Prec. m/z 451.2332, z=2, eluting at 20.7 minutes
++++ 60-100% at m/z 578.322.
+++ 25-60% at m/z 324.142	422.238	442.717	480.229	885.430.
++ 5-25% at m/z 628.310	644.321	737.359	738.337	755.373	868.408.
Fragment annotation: 422.238 y3 | 578.322 y5 | 324.142 b2 | 480.229 b4 | 755.373 b6 | 737.359 b6-H2O | 738.337 b6-NH3 | 442.717 precursor-NH3^2
Rank 1: WHGVFQK (likely, 80%) / none of these (long shot, 20%)

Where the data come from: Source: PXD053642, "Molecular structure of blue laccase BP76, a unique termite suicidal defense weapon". Taxonomy: Neocapritermes taracua. Sample conditions: material: purified blue laccase BP76 protein; extract: LysC and trypsin digest. The peptides result from digestion with trypsin. Analysis was carried out on timsTOF SCP.